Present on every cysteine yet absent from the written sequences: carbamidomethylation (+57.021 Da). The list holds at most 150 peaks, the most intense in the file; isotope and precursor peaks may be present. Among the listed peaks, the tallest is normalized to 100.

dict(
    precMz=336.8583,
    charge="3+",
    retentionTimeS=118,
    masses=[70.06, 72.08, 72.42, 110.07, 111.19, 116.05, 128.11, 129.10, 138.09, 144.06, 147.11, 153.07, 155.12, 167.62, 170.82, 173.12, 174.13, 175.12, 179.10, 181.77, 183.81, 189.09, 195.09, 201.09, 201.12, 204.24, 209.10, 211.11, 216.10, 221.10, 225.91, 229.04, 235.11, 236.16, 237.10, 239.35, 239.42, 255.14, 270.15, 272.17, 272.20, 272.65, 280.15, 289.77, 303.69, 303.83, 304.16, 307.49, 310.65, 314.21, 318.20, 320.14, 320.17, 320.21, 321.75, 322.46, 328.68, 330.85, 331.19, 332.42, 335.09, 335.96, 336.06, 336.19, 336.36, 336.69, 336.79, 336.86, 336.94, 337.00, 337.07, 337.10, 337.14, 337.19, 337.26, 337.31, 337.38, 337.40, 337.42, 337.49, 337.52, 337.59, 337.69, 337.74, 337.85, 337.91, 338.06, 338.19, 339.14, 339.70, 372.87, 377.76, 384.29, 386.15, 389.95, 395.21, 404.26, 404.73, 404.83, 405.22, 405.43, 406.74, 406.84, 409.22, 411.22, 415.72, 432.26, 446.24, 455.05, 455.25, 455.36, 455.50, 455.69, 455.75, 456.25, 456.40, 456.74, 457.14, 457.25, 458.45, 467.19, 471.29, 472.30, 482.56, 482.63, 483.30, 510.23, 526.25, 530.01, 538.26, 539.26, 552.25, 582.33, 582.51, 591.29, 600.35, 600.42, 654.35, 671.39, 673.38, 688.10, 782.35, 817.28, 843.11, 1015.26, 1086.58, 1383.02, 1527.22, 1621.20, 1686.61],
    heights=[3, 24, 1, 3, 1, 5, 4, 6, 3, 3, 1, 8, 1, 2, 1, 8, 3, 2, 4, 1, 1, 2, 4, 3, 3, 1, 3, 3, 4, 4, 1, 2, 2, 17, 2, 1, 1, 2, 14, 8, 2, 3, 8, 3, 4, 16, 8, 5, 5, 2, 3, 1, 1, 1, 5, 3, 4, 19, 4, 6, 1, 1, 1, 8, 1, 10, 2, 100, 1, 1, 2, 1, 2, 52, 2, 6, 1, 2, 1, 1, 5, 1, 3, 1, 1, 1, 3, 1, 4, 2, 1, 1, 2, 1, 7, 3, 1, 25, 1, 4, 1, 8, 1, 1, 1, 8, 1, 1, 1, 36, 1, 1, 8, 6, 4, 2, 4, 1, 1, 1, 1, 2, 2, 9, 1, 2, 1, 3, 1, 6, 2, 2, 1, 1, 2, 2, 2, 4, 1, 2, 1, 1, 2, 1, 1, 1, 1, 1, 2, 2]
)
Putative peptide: VTHAEAKPR
Confidence: 0.99
Molecular formula: C43H73N15O13
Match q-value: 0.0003
Protein: 29 kDa ribonucleoprotein B (L484_024380, W9S7Q1)
Neutral mass: 1007.553 Da
Order not shown by the fragments: A6-K7
Peak annotations:
y_1 +R 175.12
y_2 +P 272.17
y_4²⁺ +AK 236.16
y_5 +E 600.35
y_6 +A 671.39
y_7²⁺ +H 404.73
y_8²⁺ +T 455.25
b_2 +VT 201.12
b_4 +HA 409.22
b_5 +E 538.26
y_2-NH3 255.14
y_5-H2O 582.33
y_6-NH3 654.35
y_8-H2O²⁺ 446.24
b_3-H2O 320.17
b_6-H2O 591.29
prec-H2O³⁺ 330.85
immonium V 72.08
immonium H 110.07
prec-H2O³⁺ 13C 331.19

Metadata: Organism(s): Morus alba. Experimental condition: material: suspension culture cells; extract: total protein, phenol extraction, tryptic digest. Proteins were cut into peptides with trypsin. Note that the data were acquired on 6550 iFunnel Q-TOF LC/MS with CID fragmentation.